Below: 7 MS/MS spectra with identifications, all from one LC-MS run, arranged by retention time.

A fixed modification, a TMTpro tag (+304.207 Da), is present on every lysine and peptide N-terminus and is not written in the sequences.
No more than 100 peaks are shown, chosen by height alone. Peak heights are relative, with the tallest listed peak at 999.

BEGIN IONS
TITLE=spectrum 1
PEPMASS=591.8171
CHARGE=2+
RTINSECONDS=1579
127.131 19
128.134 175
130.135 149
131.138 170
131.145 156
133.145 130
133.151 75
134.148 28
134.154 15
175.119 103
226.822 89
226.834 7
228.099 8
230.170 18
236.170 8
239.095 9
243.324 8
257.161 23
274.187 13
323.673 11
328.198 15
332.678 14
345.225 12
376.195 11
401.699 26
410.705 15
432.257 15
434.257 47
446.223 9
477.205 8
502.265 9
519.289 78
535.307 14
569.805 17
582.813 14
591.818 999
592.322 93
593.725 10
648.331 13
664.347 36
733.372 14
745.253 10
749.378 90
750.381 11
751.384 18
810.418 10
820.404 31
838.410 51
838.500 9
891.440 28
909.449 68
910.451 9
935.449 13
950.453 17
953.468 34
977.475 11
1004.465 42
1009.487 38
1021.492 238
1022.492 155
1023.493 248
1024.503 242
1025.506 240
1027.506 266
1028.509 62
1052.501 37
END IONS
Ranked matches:
#1 ETESSAVR (99%)
Labelled peaks:
* 175.119 = y1
* 274.187 = y2
* 345.225 = y3
* 432.257 = y4
* 519.289 = y5
* 648.331 = y6
* 749.378 = y7
* 434.257 = b1
* 535.307 = b2
* 664.347 = b3
* 751.384 = b4
* 838.410 = b5
* 909.449 = b6
* 257.161 = y2-NH3
* 328.198 = y3-NH3
* 502.265 = y5-NH3
* 733.372 = b4-H2O
* 820.404 = b5-H2O
* 891.440 = b6-H2O
* 810.418 = a5
* 582.813 = parent-H2O++
* 591.818 = parent++
* 127.131 = reporter
* 128.134 = reporter
* 130.135 = reporter
* 131.138 = reporter
* 131.145 = reporter
* 133.145 = reporter
* 133.151 = reporter
* 134.148 = reporter
* 134.154 = reporter
* 592.322 = parent++ isotope
* 750.381 = y7 isotope
* 910.451 = b6 isotope

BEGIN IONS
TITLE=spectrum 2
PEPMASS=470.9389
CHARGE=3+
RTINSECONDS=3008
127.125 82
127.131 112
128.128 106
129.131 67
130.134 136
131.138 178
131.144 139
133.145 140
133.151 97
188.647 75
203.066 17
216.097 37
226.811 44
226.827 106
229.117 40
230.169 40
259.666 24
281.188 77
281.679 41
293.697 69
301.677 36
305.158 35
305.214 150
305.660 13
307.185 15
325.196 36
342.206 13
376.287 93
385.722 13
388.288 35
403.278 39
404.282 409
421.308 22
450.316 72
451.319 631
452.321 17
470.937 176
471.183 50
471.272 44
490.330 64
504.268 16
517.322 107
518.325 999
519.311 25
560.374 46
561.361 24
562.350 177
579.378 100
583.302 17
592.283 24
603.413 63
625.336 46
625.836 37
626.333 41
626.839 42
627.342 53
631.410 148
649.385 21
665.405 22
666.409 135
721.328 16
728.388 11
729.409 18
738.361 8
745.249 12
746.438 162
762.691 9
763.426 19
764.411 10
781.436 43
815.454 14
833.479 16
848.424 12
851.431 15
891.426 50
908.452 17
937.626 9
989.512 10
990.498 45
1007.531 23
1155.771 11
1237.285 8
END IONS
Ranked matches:
#1 VVGLEYRDR (98%)
Labelled peaks:
* 305.158 = y4++
* 738.361 = y5
* 851.431 = y6
* 908.452 = y7
* 1007.531 = y8
* 504.268 = y8++
* 404.282 = b1
* 560.374 = b3
* 592.283 = y4-NH3
* 721.328 = y5-NH3
* 891.426 = y7-NH3
* 989.512 = y8-H2O
* 990.498 = y8-NH3
* 376.287 = a1
* 470.937 = parent+++
* 305.214 = intact tag
* 127.125 = reporter
* 127.131 = reporter
* 128.128 = reporter
* 129.131 = reporter
* 130.134 = reporter
* 131.138 = reporter
* 131.144 = reporter
* 133.145 = reporter
* 133.151 = reporter
* 305.660 = y4++ isotope
* 471.272 = parent+++ isotope

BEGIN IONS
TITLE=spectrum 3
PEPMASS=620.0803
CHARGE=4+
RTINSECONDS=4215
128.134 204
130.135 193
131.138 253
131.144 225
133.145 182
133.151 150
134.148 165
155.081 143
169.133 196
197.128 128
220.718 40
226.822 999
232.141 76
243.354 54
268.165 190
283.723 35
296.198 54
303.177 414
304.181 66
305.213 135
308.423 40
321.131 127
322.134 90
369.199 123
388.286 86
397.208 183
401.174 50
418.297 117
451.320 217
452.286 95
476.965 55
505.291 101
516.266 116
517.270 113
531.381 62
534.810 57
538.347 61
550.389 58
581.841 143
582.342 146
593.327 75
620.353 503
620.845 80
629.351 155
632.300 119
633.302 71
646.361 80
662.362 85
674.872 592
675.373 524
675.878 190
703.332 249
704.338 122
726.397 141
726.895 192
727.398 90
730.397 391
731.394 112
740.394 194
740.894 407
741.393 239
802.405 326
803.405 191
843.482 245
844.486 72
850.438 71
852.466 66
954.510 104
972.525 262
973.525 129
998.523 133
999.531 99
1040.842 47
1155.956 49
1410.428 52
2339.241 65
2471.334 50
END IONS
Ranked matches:
#1 FYDKEGMPVVADVDQR (99%)
Labelled peaks:
* 303.177 = y2
* 632.300 = y5
* 703.332 = y6
* 802.405 = y7
* 998.523 = y9
* 452.286 = b1
* 581.841 = b4++
* 646.361 = b5++
* 674.872 = b6++
* 740.394 = b7++
* 401.174 = y3-NH3
* 296.198 = internal PVV
* 305.213 = intact tag
* 128.134 = reporter
* 130.135 = reporter
* 131.138 = reporter
* 131.144 = reporter
* 133.145 = reporter
* 133.151 = reporter
* 134.148 = reporter
* 304.181 = y2 isotope
* 582.342 = b4++ isotope
* 633.302 = y5 isotope
* 675.373 = b6++ isotope
* 675.878 = b6++ 2nd isotope
* 704.338 = y6 isotope
* 803.405 = y7 isotope
* 999.531 = y9 isotope

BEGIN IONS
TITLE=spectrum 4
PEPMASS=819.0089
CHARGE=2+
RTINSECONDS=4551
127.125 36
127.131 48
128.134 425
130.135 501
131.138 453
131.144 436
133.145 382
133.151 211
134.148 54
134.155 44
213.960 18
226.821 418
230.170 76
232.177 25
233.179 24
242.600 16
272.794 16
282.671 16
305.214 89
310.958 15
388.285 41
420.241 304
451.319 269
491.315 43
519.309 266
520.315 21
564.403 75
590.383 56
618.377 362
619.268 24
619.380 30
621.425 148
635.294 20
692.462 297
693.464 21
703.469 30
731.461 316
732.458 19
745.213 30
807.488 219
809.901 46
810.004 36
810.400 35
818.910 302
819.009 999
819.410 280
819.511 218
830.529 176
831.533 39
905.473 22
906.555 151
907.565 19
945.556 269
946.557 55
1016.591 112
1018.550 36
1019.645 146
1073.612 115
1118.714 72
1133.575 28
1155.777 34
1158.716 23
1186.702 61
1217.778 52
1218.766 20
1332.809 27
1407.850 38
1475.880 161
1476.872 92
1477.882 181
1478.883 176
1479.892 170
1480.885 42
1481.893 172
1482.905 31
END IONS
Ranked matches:
#1 DVVLVDAGLK (99%)
Labelled peaks:
* 451.319 = y1
* 564.403 = y2
* 621.425 = y3
* 692.462 = y4
* 807.488 = y5
* 906.555 = y6
* 1019.645 = y7
* 1118.714 = y8
* 1217.778 = y9
* 420.241 = b1
* 519.309 = b2
* 618.377 = b3
* 731.461 = b4
* 830.529 = b5
* 945.556 = b6
* 1016.591 = b7
* 1073.612 = b8
* 1186.702 = b9
* 491.315 = a2
* 590.383 = a3
* 703.469 = a4
* 810.004 = parent-H2O++
* 819.009 = parent++
* 305.214 = intact tag
* 127.125 = reporter
* 127.131 = reporter
* 128.134 = reporter
* 130.135 = reporter
* 131.138 = reporter
* 131.144 = reporter
* 133.145 = reporter
* 133.151 = reporter
* 134.148 = reporter
* 134.155 = reporter
* 520.315 = b2 isotope
* 619.380 = b3 isotope
* 693.464 = y4 isotope
* 732.458 = b4 isotope
* 819.511 = parent++ isotope
* 831.533 = b5 isotope
* 907.565 = y6 isotope
* 946.557 = b6 isotope

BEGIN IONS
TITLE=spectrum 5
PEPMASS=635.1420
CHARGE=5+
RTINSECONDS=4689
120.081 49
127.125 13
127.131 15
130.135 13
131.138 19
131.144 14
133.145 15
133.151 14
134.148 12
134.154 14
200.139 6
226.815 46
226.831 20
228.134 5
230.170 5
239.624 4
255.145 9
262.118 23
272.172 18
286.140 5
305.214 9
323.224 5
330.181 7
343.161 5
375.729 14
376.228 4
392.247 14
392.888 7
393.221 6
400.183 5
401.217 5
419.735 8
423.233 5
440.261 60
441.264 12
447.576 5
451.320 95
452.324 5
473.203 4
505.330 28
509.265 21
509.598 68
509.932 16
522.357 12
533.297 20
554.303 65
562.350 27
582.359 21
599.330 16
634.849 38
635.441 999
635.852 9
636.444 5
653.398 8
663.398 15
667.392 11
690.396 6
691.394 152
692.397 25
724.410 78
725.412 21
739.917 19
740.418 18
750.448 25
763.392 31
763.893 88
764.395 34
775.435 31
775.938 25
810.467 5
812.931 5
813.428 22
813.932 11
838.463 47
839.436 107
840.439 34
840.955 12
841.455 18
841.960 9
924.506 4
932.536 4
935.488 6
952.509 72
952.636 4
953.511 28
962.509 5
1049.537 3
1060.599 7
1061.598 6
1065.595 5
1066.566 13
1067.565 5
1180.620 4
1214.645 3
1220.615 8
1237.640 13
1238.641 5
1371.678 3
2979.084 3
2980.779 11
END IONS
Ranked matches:
#1 AVTELNQHAPLAMVGDGINDAPAMK (90%)
Labelled peaks:
* 451.320 = y1
* 582.359 = y2
* 653.398 = y3
* 750.448 = y4
* 375.729 = y4++
* 932.536 = b6
* 1060.599 = b7
* 599.330 = b8++
* 739.917 = b11++
* 775.435 = b12++
* 840.955 = b13++
* 1180.620 = b8-NH3
* 286.140 = internal DGI
* 343.161 = internal IND
* 400.183 = internal DGIN
* 305.214 = intact tag
* 127.125 = reporter
* 127.131 = reporter
* 130.135 = reporter
* 131.138 = reporter
* 131.144 = reporter
* 133.145 = reporter
* 133.151 = reporter
* 134.148 = reporter
* 134.154 = reporter
* 376.228 = y4++ isotope
* 452.324 = y1 isotope
* 740.418 = b11++ isotope
* 775.938 = b12++ isotope
* 841.455 = b13++ isotope
* 841.960 = b13++ 2nd isotope
* 1061.598 = b7 isotope

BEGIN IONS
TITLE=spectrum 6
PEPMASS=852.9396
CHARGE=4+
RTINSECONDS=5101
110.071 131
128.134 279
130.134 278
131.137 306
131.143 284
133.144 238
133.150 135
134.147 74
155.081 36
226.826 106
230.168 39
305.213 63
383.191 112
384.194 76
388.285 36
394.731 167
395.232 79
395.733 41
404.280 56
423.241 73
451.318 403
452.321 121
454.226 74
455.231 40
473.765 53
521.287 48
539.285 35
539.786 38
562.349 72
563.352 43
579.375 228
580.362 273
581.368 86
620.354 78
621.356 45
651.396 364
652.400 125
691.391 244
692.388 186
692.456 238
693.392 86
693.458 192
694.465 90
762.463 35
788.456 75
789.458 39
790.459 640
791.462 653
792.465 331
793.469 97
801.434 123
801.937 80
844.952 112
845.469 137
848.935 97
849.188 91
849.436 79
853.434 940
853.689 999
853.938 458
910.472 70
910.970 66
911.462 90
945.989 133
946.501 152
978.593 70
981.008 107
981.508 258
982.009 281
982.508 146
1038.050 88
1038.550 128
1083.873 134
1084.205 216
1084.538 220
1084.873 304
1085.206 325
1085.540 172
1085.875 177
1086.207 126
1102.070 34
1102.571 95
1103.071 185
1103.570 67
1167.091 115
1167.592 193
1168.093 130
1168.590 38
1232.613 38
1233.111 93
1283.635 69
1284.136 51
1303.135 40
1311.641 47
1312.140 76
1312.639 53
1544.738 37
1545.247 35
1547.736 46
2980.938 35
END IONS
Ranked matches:
#1 VEMVQIVRPEDSMAALEEMTGHAEK (99%)
Labelled peaks:
* 451.318 = y1
* 580.362 = y2
* 651.396 = y3
* 788.456 = y4
* 394.731 = y4++
* 845.469 = y5
* 423.241 = y5++
* 473.765 = y6++
* 539.285 = y7++
* 404.280 = b1
* 981.008 = b15++
* 1102.070 = b17++
* 562.349 = y2-H2O
* 110.071 = Imm-H
* 305.213 = intact tag
* 128.134 = reporter
* 130.134 = reporter
* 131.137 = reporter
* 131.143 = reporter
* 133.144 = reporter
* 133.150 = reporter
* 134.147 = reporter
* 395.232 = y4++ isotope
* 395.733 = y4++ 2nd isotope
* 452.321 = y1 isotope
* 539.786 = y7++ isotope
* 563.352 = y2-H2O isotope
* 581.368 = y2 isotope
* 652.400 = y3 isotope
* 789.458 = y4 isotope
Further peaks fit a co-eluting peptide: SEVAVPGIDASTFDGIIQK (3+, m/z 852.48): b2 521.287, y2 579.375, b3 620.354, b4 691.391, y3 692.456, b5 790.459

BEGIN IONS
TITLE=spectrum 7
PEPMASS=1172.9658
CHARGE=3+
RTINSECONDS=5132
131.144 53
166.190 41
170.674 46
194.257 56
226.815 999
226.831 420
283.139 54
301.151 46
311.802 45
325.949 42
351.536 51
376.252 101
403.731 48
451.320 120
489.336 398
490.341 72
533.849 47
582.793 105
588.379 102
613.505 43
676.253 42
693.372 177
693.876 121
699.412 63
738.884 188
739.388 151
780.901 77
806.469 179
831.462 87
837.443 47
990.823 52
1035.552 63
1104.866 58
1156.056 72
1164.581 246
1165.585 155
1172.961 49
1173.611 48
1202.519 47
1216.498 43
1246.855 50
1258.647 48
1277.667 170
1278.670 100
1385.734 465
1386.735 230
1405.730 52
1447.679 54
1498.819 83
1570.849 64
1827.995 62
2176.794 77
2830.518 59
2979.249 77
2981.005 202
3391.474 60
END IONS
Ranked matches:
#1 ALPGYGDGEIQATISGLALPGETVADQHK (90%)
Labelled peaks:
* 451.320 = y1
* 588.379 = y2
* 831.462 = y4
* 1385.734 = y10
* 693.372 = y10++
* 1498.819 = y11
* 376.252 = b1
* 489.336 = b2
* 806.469 = b5
* 1035.552 = b8
* 1164.581 = b9
* 1277.667 = b10
* 1405.730 = b11
* 699.412 = y3-NH3
* 1172.961 = parent+++
* 283.139 = internal QAT-H2O
* 301.151 = internal QAT
* 131.144 = reporter
* 490.341 = b2 isotope
* 693.876 = y10++ isotope
* 1165.585 = b9 isotope
* 1278.670 = b10 isotope
* 1386.735 = y10 isotope

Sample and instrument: The enzyme used for digestion was trypsin. Analysis was carried out on Orbitrap Fusion Lumos.